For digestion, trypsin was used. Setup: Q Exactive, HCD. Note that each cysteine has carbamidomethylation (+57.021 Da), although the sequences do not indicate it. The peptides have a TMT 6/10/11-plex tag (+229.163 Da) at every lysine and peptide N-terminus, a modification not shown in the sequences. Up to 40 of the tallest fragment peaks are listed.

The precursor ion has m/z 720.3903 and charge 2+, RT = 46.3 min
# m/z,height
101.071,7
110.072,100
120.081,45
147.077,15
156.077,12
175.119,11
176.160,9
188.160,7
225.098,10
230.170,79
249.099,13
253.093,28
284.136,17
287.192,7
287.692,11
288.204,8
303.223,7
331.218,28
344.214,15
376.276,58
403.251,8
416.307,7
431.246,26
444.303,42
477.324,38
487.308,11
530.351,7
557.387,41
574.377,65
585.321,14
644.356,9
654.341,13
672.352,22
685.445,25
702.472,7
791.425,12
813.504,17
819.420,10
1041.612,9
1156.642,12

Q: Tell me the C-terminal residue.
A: That is glutamine (Q).

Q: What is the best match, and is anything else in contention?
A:
- TLLQQLDDHQ (prob. 0.99)

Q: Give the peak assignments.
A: 101.071 is imm. Q | 110.072 is imm. H | 147.077 is y1 | 230.170 is cleaved tag | 284.136 is y2 | 303.223 is a1 | 331.218 is b1 | 416.307 is a2 | 444.303 is b2 | 557.387 is b3 | 685.445 is b4 | 813.504 is b5 | 1041.612 is b7 | 1156.642 is b8

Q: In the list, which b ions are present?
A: b1, b2, b3, b4, b5, b7 and b8.

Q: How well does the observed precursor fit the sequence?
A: The error is +2.9 ppm, given a calculated m/z of 720.3882.

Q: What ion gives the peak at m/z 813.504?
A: mz=813.504; ion=b5; description=the first 5 residues (TLLQQ), charge 1+